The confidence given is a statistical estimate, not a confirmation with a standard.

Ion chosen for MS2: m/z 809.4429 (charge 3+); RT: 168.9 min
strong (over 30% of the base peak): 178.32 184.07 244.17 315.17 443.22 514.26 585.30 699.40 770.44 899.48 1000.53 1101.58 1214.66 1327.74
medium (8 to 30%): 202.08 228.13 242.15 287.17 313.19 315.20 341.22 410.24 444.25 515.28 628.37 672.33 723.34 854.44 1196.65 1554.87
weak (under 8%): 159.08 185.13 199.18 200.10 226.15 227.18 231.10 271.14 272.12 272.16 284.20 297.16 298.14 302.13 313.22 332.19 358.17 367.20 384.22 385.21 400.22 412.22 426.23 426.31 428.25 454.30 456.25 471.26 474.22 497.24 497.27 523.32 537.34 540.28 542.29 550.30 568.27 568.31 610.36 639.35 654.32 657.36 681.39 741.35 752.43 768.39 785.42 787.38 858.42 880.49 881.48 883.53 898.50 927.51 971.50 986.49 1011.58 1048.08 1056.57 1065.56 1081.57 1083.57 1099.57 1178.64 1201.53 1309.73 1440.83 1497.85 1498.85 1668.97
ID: [Carbamyl]-SALQAASSIGGLILTTEAAIAEAPK [90%]
Modified residues: carbamylation on the N-terminus
Molecular formula: C105H180N28O37
Mass error: +0.2 ppm
Explained intensity: 86%
Bonds covered: 21 of 24
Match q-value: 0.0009
Observed mass: 2425.307 Da
Order not fixed by the main ion series: S1-A2, S8-I9, P24-K25
Peak assignments: 159.08 internal AS; 184.07 b2-H2O; 185.13 internal AL; 199.18 internal LI-CO; 200.10 internal QA; 202.08 b2; 226.15 y2-H2O; 227.18 internal LI; 228.13 internal IGG; 231.10 internal TE; 242.15 internal LQ; 244.17 y2; 271.14 internal QAA; 272.12 internal EAA; 284.20 internal GLI; 287.17 a3; 297.16 b3-H2O; 298.14 internal EAP; 302.13 internal TEA; 313.19 internal ALQ; 315.17 b3; 315.20 y3; 341.22 internal IGGL; 358.17 internal QAAS; 384.22 internal ALQA; 385.21 internal EAAI; 426.23 y4-H2O; 443.22 b4; 444.25 y4; 497.24 b5-NH3; 497.27 y5-H2O; 514.26 b5; 515.28 y5; 542.29 y11-H2O²⁺; 568.27 b6-NH3; 585.30 b6; 610.36 y6-H2O; 628.37 y6; 654.32 b7-H2O; 672.33 b7; 681.39 y7-H2O; 699.40 y7; 741.35 b8-H2O; 752.43 y8-H2O; 770.44 y8; 854.44 b9-H2O; 881.48 y9-H2O; 899.48 y9; 986.49 b11; 1000.53 y10; 1056.57 y22²⁺; 1081.57 b12-H2O; 1083.57 y11-H2O; 1099.57 b12; 1101.58 y11; 1196.65 y12-H2O; 1214.66 y12; 1309.73 y13-H2O; 1327.74 y13; 1440.83 y14; 1497.85 y15; 1498.85 y15 isotope; 1554.87 y16

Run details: The sample: organism: Homo sapiens; method: Orbitrap Fusion Lumos, trypsin digest, EThcD. The enzyme used for digestion was trypsin. Fragmentation type: HCD.